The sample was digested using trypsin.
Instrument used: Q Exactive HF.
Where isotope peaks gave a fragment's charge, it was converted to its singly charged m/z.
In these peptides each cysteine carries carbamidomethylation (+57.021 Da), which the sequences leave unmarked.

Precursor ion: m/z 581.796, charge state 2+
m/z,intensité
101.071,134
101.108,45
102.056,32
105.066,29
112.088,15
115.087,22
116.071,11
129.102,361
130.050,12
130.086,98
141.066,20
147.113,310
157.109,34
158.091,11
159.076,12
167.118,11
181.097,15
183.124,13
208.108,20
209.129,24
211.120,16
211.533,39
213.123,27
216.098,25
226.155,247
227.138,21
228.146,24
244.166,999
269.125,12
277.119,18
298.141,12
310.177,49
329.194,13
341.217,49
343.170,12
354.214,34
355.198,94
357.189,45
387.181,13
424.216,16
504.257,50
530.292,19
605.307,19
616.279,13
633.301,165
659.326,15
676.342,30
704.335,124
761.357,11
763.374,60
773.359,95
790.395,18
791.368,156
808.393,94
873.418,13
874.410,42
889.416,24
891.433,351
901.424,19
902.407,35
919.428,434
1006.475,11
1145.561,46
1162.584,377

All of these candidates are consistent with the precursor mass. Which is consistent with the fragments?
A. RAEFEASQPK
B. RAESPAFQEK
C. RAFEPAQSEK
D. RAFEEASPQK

A = RAEFEASQPK. Ion matches (b and y): 11 for A, 4 for B, 5 for C and 9 for D.

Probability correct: 0.99
Assignments: y2+ (244.166); b8+ (919.428); precursor+ (1162.584); y1-H2O+ (129.102); a8+ (891.433); y1+ (147.113); y2-H2O+ (226.155); b5+ (633.301); b7+ (791.368); immonium Q (101.071); b6+ (704.335); y1-NH3+ (130.086); b7-H2O+ (773.359); y3-NH3+ (355.198); a7+ (763.374); b4+ (504.257); b3+ (357.189); immonium K (101.108); b8-NH3+ (902.407); y3-H2O+ (354.214); immonium E (102.056); a6+ (676.342); internal SQ (216.098); b2+ (228.146); y2-NH3+ (227.138); internal AS-H2O (141.066); y5+ (530.292); a5+ (605.307); b8-H2O+ (901.424); internal EF (277.119); b2-NH3+ (211.120); immonium R-NH3 (112.088); b5-NH3+ (616.279); b7-H2O++ (387.181); a3+ (329.194); internal AS (159.076); y9+ (1006.475)